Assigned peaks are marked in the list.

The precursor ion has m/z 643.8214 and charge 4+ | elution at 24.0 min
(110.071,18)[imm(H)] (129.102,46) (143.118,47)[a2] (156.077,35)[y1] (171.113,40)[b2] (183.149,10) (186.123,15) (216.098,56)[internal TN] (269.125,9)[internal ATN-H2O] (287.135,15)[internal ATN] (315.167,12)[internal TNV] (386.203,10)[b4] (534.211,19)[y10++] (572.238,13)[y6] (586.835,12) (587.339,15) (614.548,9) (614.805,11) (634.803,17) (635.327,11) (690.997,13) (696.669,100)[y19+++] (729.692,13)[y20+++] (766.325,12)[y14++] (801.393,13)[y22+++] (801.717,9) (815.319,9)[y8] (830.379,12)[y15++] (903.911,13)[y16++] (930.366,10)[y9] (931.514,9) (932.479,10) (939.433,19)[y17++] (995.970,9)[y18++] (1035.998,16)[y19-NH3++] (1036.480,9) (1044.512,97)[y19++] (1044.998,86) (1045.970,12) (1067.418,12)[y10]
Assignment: VATNVPLAFKIDHVHN(+0.98)NEAGNSSH
Probability correct: 80%
Could also be: VATNVPLAFKIDHVHNN(+0.98)EAGNSSH (15%)
The site of the modification is ambiguous.
Source protein: Copper-binding protein MbnP-like domain-containing protein (Celly_0910, F0RDJ4) | Protein positions: 253-276 | Observed mass: 2571.256 Da

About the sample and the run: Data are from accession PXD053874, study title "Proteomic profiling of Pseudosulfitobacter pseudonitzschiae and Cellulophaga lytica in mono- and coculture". Species listed for the study: Cellulophaga lytica and Pseudosulfitobacter pseudonitzschiae. Sample details: material: cells from agar colonies; medium: RMAR agar (1.2% agar). Protein digestion was performed with trypsin. Which instrument and fragmentation? Orbitrap Exploris 480 and HCD.